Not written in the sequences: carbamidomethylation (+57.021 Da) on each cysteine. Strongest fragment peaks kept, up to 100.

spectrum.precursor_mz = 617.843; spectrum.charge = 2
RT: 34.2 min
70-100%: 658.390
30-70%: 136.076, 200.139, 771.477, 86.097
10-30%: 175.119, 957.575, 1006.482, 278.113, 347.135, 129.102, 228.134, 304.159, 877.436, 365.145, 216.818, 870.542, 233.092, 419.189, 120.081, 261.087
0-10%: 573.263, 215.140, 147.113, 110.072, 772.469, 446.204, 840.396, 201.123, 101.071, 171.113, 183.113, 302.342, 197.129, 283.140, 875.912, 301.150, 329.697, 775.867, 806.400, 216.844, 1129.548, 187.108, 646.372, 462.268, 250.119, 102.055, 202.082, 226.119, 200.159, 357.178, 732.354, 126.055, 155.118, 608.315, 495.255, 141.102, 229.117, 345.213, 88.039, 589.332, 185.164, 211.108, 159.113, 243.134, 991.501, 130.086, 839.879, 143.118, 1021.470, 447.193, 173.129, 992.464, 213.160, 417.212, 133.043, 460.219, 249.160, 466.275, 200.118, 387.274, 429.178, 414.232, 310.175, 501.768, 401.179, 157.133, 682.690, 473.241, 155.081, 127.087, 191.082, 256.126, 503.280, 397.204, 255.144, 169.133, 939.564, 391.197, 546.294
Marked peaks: 175.119 = y1 +R, 462.268 = y4 +SVT, 658.390 = y6 +PV, 329.697 = y6²⁺, 771.477 = y7 +L, 870.542 = y8 +V, 957.575 = y9 +S, 278.113 = b2 +YN, 365.145 = b3 +S, 939.564 = y9-H2O, 261.087 = b2-NH3, 347.135 = b3-H2O, 446.204 = b4-H2O, 447.193 = b4-NH3, 250.119 = a2, 159.113 = int(SV-CO), 169.133 = int(PV-CO), 173.129 = int(VT-CO), 183.113 = int(VT-H2O), 185.164 = int(VL-CO), 187.108 = int(SV), 197.129 = int(PV), 201.123 = int(VT), 202.082 = int(NS), 213.160 = int(VL), 283.140 = int(NSV-H2O), 301.150 = int(NSV), 414.232 = int(NSVL), 86.097 = imm. L/I, 136.076 = imm. Y
Best candidate: YNSVLPVSVTR
Certainty: firm
Other candidates: none in contention
Modified residues: none | Calculated monoisotopic mass: 1233.6717 Da | Share of listed intensity explained: 51% | Backbone bonds with an ion: 6 of 10 | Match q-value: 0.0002 | Order not shown by the fragments: Y1-N2, P6-V7, S8-T10

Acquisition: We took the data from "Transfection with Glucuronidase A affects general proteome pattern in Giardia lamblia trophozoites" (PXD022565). Species sampled: Giardia duodenalis assemblage B. Sample details: strain: WBC6; material: trophozoites; genotype: wild type (untransfected); medium: modified TYI-S-33. Proteolysis: trypsin. The instrument was Q Exactive HF, and the fragmentation method was HCD.